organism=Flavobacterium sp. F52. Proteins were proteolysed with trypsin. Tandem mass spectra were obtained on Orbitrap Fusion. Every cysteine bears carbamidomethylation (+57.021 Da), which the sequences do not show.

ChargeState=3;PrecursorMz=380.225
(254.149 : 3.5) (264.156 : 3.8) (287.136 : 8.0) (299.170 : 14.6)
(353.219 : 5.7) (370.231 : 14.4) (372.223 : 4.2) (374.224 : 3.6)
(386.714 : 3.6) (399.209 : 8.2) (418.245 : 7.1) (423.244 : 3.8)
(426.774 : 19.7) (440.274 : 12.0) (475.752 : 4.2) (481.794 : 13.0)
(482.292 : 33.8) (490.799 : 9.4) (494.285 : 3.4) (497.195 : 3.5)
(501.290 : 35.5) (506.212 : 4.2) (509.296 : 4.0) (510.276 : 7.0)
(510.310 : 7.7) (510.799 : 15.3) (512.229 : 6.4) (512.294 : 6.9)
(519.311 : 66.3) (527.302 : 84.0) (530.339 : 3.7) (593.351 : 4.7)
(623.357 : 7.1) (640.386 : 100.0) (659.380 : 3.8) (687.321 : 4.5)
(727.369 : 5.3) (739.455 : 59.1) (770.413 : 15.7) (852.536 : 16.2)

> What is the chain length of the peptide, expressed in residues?
Residue count: 10.

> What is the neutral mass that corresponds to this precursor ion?
The value is 1137.653 Da, the product of (m/z − 1.00728) and 3.

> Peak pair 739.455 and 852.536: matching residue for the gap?
The spacing comes out at 113.081. That corresponds to leucine or isoleucine (L/I), residue mass 113.084.

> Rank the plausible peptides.
TGQLVLSHRK (0.99)

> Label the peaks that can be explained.
264.156: y4 2+ | 287.136: b3 | 299.170: internal-GQL | 370.231: y6 2+ | 374.224: parent-H2O 3+ | 423.244: y3-NH3 | 426.774: y7 2+ | 440.274: y3 | 481.794: y8-H2O 2+ | 482.292: y8-NH3 2+ | 490.799: y8 2+ | 494.285: internal-LSHR | 509.296: y4-H2O | 510.276: y4-NH3 | 510.310: y9-H2O 2+ | 510.799: y9-NH3 2+ | 519.311: y9 2+ | 527.302: y4 | 623.357: y5-NH3 | 640.386: y5 | 739.455: y6 | 852.536: y7

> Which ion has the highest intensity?
m/z: 640.386 | Ion: y5 | Description: the last 5 residues (LSHRK), charge 1+

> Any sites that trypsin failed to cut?
1 altogether: after R9.

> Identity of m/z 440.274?
The ion observed at m/z 440.274 is y3. It represents the last 3 residues (HRK), charge 1+.

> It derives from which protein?
30S ribosomal protein S1 (NU08_2357, A0A444VYS3, Flavobacterium anhuiense), residues 104 to 113 (shared; other genes: 1).